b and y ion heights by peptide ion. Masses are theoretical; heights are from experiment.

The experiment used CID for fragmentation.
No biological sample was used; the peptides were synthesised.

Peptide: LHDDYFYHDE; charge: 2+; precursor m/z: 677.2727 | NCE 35
251.1503:37.0 <b(2)>
263.0874:4.0 <y(2)>
366.1772:12.0 <b(3)>
396.1716:2.0 <b(6)^2+>
400.1463:17.0 <y(3)>
437.1743:4.0 <y(6)^2+>
481.2041:11.0 <b(4)>
494.6878:2.0 <y(7)^2+>
546.2327:27.0 <b(8)^2+>
552.2012:3.0 <y(8)^2+>
563.2096:13.0 <y(4)>
603.7462:57.0 <b(9)^2+>
620.7307:100.0 <y(9)^2+>
644.2675:12.0 <b(5)>
710.2780:13.0 <y(5)>
791.3359:14.0 <b(6)>
873.3414:19.0 <y(6)>
954.3992:30.0 <b(7)>
988.3683:17.0 <y(7)>
1091.4581:8.0 <b(8)>
1103.3953:90.0 <y(8)>

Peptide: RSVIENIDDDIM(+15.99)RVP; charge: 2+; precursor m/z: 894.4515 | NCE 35
371.2401:2.0 <y(3)>
456.2929:3.0 <b(4)>
518.2755:1.0 <y(4)>
585.3355:18.0 <b(5)>
602.2874:1.0 <y(10)^2+>
631.3596:43.0 <y(5)>
635.8173:2.0 <b(11)^2+>
666.8087:2.0 <y(11)^2+>
699.3784:4.0 <b(6)>
709.3350:1.0 <b(12)^2+>
746.3865:57.0 <y(6)>
787.3856:43.0 <b(13)^2+>
812.4625:9.0 <b(7)>
816.4009:1.0 <y(14)^2+>
836.9198:50.0 <b(14)^2+>
861.4135:53.0 <y(7)>
927.4894:92.0 <b(8)>
976.4404:3.0 <y(8)>
1042.5164:100.0 <b(9)>
1089.5245:1.0 <y(9)>
1157.5433:96.0 <b(10)>
1203.5674:9.0 <y(10)>
1270.6273:8.0 <b(11)>
1417.6627:2.0 <b(12)>
1631.7946:2.0 <y(14)>

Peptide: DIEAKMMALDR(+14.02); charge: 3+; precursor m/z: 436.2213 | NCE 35
189.1346:1.0 <y(1)>
229.1183:11.0 <b(2)>
244.6450:2.0 <y(4)^2+>
304.1616:3.0 <y(2)>
358.1609:3.0 <b(3)>
375.6855:1.0 <y(6)^2+>
410.1906:3.0 <b(7)^2+>
417.2456:8.0 <y(3)>
429.1980:12.0 <b(4)>
475.2515:11.0 <y(8)^2+>
488.2827:6.0 <y(4)>
502.2512:3.0 <b(9)^2+>
539.7728:100.0 <y(9)^2+>
559.7646:1.0 <b(10)^2+>
596.3149:2.0 <y(10)^2+>
688.3334:2.0 <b(6)>

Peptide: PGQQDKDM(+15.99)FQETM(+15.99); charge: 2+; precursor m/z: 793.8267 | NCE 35
267.1009:32.5 <y(2)>
283.1401:2.6 <b(3)>
396.1435:13.0 <y(3)>
411.1987:2.6 <b(4)>
524.2021:28.6 <y(4)>
526.2256:6.5 <b(5)>
588.7310:3.9 <y(9)^2+>
596.2586:7.8 <b(10)^2+>
652.7603:10.4 <y(10)^2+>
654.3206:10.4 <b(6)>
660.7799:28.6 <b(11)^2+>
671.2705:41.6 <y(5)>
711.3037:83.1 <b(12)^2+>
716.7896:2.6 <y(11)^2+>
745.3004:16.9 <y(12)^2+>
769.3475:10.4 <b(7)>
916.3829:45.5 <b(8)>
933.3328:2.6 <y(7)>
1061.4279:3.9 <y(8)>
1063.4513:93.5 <b(9)>
1176.4547:5.2 <y(9)>
1191.5099:100.0 <b(10)>
1320.5525:96.1 <b(11)>
1421.6002:23.4 <b(12)>

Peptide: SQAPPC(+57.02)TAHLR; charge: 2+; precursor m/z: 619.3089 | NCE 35
216.0979:5.0 <b(2)>
287.1350:5.0 <b(3)>
288.2030:2.0 <y(2)>
425.2619:2.0 <y(3)>
427.7187:2.0 <y(7)^2+>
476.2451:100.0 <y(8)^2+>
496.2990:2.0 <y(4)>
511.7636:26.0 <y(9)^2+>
597.3467:4.0 <y(5)>
641.2712:2.0 <b(6)>
813.3560:2.0 <b(8)>
854.4301:7.0 <y(7)>
950.4149:2.0 <b(9)>
951.4829:25.0 <y(8)>
1022.5200:8.0 <y(9)>
1063.4989:1.0 <b(10)>

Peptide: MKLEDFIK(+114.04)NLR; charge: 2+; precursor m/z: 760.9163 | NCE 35
260.1427:17.0 <b(2)>
288.2030:5.0 <y(2)>
373.2268:21.0 <b(3)>
402.2459:26.0 <y(3)>
439.2280:1.0 <b(7)^2+>
502.2694:18.0 <b(4)>
510.2853:6.0 <y(7)^2+>
574.8066:8.0 <y(8)^2+>
617.2963:54.0 <b(5)>
631.3486:14.0 <y(9)^2+>
644.3839:69.0 <y(4)>
673.8605:5.0 <b(10)^2+>
695.3961:41.0 <y(10)^2+>
764.3647:1.0 <b(6)>
877.4488:27.0 <b(7)>
904.5363:100.0 <y(6)>
1019.5632:66.0 <y(7)>
1119.5867:25.0 <b(8)>
1148.6058:64.0 <y(8)>
1233.6296:5.0 <b(9)>
1261.6899:92.0 <y(9)>
1346.7136:13.0 <b(10)>
1389.7849:1.0 <y(10)>

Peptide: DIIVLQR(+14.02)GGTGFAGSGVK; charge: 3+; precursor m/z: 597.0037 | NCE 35
229.1183:36.0 <b(2)>
303.2027:1.0 <y(3)>
342.2024:41.0 <b(3)>
390.2347:2.0 <y(4)>
412.2191:7.0 <y(9)^2+>
426.7687:31.0 <b(7)^2+>
441.2708:34.0 <b(4)>
447.2562:13.0 <y(5)>
455.2794:5.0 <b(8)^2+>
469.2405:2.0 <y(11)^2+>
483.7902:5.0 <b(9)^2+>
518.2933:19.0 <y(6)>
534.3140:31.0 <b(10)^2+>
554.3548:45.0 <b(5)>
562.8248:6.0 <b(11)^2+>
618.3282:29.0 <y(13)^2+>
636.3589:14.0 <b(12)^2+>
671.8775:13.0 <b(13)^2+>
674.8702:56.0 <y(14)^2+>
682.4134:5.0 <b(6)>
700.3882:4.0 <b(14)^2+>
722.3832:20.0 <y(8)>
724.4044:49.0 <y(15)^2+>
743.9042:3.0 <b(15)^2+>
772.4150:100.0 <b(16)^2+>
780.9465:57.0 <y(16)^2+>
821.9492:34.0 <b(17)^2+>
823.4308:9.0 <y(9)>
852.5302:2.0 <b(7)>
880.4523:2.0 <y(10)>
909.5516:1.0 <b(8)>
937.4738:9.0 <y(11)>
966.5731:2.0 <b(9)>

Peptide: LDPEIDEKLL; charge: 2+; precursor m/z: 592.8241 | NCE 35
229.1183:10.0 <b(2)>
245.1860:7.0 <y(2)>
326.1711:30.0 <b(3)>
365.7209:3.0 <y(6)^2+>
373.2809:5.0 <y(3)>
455.2137:4.0 <b(4)>
470.7347:16.0 <b(8)^2+>
478.7686:100.0 <y(8)^2+>
502.3235:4.0 <y(4)>
527.2768:70.0 <b(9)^2+>
536.2820:12.0 <y(9)^2+>
568.2977:7.0 <b(5)>
617.3505:4.0 <y(5)>
683.3246:6.0 <b(6)>
730.4345:2.0 <y(6)>
812.3672:5.0 <b(7)>
940.4622:16.0 <b(8)>
956.5299:25.0 <y(8)>
1053.5463:9.0 <b(9)>

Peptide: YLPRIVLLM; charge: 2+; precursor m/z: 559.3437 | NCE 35
263.1424:26.0 <y(2)>
277.1547:30.0 <b(2)>
376.2264:17.0 <y(3)>
421.2701:39.0 <y(7)^2+>
428.2762:21.0 <b(7)^2+>
475.2949:5.0 <y(4)>
484.8182:100.0 <b(8)^2+>
530.3085:5.0 <b(4)>
643.3926:6.0 <b(5)>
742.4610:47.0 <b(6)>
744.4800:2.0 <y(6)>
841.5328:98.0 <y(7)>
855.5451:65.0 <b(7)>
968.6292:52.0 <b(8)>

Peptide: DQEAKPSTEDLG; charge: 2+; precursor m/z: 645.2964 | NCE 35
189.1234:1.0 <y(2)>
244.0928:11.0 <b(2)>
304.1503:2.0 <y(3)>
373.1354:10.0 <b(3)>
433.1929:2.0 <y(4)>
444.1725:28.0 <b(4)>
459.2324:1.0 <y(9)^2+>
493.7249:1.0 <b(9)^2+>
534.2406:3.0 <y(5)>
551.2384:44.0 <b(10)^2+>
572.2675:28.0 <b(5)>
587.7830:6.0 <y(11)^2+>
607.7804:100.0 <b(11)^2+>
718.3254:41.0 <y(7)>
756.3522:4.0 <b(7)>
846.4203:12.0 <y(8)>
857.4000:6.0 <b(8)>
917.4575:12.0 <y(9)>
986.4425:11.0 <b(9)>
1046.5000:14.0 <y(10)>
1101.4695:28.0 <b(10)>

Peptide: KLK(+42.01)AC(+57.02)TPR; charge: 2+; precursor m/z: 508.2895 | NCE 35
175.1190:6.0 <y(1)>
242.1863:14.0 <b(2)>
267.1287:2.0 <y(4)^2+>
272.1717:12.0 <y(2)>
302.6472:2.0 <y(5)^2+>
373.2194:9.0 <y(3)>
387.7000:19.0 <y(6)^2+>
412.2918:14.0 <b(3)>
421.2336:18.0 <b(7)^2+>
444.2420:19.0 <y(7)^2+>
483.3289:9.0 <b(4)>
533.2501:27.0 <y(4)>
604.2872:73.0 <y(5)>
643.3596:4.0 <b(5)>
744.4073:9.0 <b(6)>
774.3927:82.0 <y(6)>
841.4600:6.0 <b(7)>
887.4767:100.0 <y(7)>

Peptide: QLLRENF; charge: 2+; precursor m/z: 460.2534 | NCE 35
166.0863:58.0 <y(1)>
242.1499:12.0 <b(2)>
280.1292:8.0 <y(2)>
320.6925:7.0 <b(5)^2+>
339.6821:6.0 <y(5)^2+>
355.2340:11.0 <b(3)>
377.7140:100.0 <b(6)^2+>
396.2242:3.0 <y(6)^2+>
409.1718:12.0 <y(3)>
511.3351:2.0 <b(4)>
565.2729:19.0 <y(4)>
640.3777:4.0 <b(5)>
678.3569:29.0 <y(5)>
754.4206:73.0 <b(6)>
791.4410:1.0 <y(6)>

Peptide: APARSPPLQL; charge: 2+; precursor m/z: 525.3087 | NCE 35
242.1373:6.0 <b(5)^2+>
260.1605:4.0 <y(2)>
339.1901:2.0 <b(7)^2+>
396.2354:8.0 <b(4)>
459.7614:100.0 <b(9)^2+>
470.2973:2.0 <y(4)>
483.2674:5.0 <b(5)>
489.7902:5.0 <y(9)^2+>
567.3501:5.0 <y(5)>
654.3821:3.0 <y(6)>
790.4570:17.0 <b(8)>
881.5203:2.0 <y(8)>
918.5156:1.0 <b(9)>